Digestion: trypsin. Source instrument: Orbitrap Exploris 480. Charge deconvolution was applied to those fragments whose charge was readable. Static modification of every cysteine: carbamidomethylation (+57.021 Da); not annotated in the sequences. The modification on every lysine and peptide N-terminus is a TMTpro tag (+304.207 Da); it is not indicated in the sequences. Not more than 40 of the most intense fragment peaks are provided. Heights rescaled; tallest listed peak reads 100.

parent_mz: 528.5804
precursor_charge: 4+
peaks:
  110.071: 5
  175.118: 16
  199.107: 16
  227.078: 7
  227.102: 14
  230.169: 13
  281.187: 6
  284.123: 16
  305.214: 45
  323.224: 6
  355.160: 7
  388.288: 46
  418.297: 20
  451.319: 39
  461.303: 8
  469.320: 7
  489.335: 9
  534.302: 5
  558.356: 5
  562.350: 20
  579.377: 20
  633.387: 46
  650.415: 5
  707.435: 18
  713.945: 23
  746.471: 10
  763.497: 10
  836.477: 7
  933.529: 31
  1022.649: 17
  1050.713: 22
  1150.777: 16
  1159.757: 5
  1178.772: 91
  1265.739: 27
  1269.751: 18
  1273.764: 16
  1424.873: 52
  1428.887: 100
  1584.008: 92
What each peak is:
284.123	internal PEG
305.214	tag ion
355.160	internal PEGA
418.297	b1+
451.319	y1+
489.335	b2+
558.356	b3-H2O+
562.350	y2-NH3+
579.377	y2+
633.387	b4+
650.415	y3+
707.435	y4+
746.471	b5+
836.477	y5+
933.529	y6+
1150.777	a6+
1178.772	b6+
Top hit: IASGLKPEGAQK
P(correct): 99%
Next best: none in contention
Mass error: -0.3 ppm; Bonds covered: 10 of 11; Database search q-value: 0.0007; Order taken from the database: S3-G4